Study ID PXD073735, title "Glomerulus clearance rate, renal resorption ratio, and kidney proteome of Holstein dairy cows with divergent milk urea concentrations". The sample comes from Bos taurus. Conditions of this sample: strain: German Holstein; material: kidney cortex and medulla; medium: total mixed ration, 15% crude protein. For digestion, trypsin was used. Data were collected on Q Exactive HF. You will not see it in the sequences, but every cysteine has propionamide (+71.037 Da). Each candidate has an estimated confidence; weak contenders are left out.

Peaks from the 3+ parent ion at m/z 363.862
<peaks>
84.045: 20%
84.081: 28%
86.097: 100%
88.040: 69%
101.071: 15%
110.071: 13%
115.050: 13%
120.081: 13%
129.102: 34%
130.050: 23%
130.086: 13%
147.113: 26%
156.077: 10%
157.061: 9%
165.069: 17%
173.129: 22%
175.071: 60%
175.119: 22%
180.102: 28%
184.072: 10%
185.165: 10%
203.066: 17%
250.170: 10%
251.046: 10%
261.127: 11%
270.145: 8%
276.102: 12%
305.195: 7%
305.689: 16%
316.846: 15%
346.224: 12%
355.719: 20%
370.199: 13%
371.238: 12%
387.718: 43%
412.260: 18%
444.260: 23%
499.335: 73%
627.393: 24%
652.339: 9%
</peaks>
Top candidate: DSLM[Oxidation]QPVRK
Probability: 0.99
Competing matches: n/a
Mods: oxidation on M4 | Calculated mass: 1088.5648 Da | Intensity explained: 70% | Bond coverage: 5 of 8 | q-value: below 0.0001 | Species: Bos taurus | Precursor neutral mass: 1088.564 Da | Residues whose order the peaks leave open: D1-S2, P6-R8
Ion assignments: immonium Q-NH3 = 84.045, immonium K-NH3 = 84.081, immonium L/I = 86.097, a1 = 88.040, immonium Q = 101.071, y1-H2O = 129.102, y1-NH3 = 130.086, y1 = 147.113, a2 = 175.071, b2 = 203.066, y4++ = 250.170, int. LM[Oxidation] = 261.127, int. M[Oxidation]Q = 276.102, y5-NH3++ = 305.689, y6-CH4SO++ = 355.719, y6++ = 387.718, y7-CH4SO++ = 412.260, y7++ = 444.260, y4 = 499.335, y5 = 627.393